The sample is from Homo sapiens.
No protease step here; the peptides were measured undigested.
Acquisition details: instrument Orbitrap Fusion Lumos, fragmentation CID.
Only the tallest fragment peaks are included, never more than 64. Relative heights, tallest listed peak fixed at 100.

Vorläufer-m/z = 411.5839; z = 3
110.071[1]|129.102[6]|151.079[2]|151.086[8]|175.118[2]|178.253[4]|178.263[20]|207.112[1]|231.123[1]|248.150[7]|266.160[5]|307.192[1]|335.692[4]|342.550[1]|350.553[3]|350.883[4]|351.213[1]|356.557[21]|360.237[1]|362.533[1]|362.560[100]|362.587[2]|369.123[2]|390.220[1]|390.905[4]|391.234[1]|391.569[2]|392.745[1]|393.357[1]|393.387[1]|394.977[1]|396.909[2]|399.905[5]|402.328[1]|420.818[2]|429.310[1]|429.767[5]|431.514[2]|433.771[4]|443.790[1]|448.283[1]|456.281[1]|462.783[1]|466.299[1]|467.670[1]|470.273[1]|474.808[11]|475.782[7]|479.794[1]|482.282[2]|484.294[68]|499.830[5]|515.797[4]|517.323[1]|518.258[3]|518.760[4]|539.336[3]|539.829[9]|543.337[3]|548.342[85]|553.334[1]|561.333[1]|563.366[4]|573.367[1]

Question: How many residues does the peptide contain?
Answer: The peptide is 9 residues long.

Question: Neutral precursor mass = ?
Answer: Take the m/z, subtract 1.00728, multiply what remains by 3, and you get 1231.730 Da.

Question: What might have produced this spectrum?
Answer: HKTFRIKRF, probability 99%

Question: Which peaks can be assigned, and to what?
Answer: 563.366 (y4), 360.237 (y5²⁺), 433.771 (y6²⁺), 484.294 (y7²⁺), 548.342 (y8²⁺), 266.160 (b2), 335.692 (b5²⁺), 456.281 (b7²⁺), 475.782 (y7-NH3²⁺), 539.336 (y8-H2O²⁺), 539.829 (y8-NH3²⁺), 248.150 (b2-H2O), 110.071 (imm(H))

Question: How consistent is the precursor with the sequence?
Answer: The theoretical m/z is 411.5840, which gives an error of -0.3 ppm.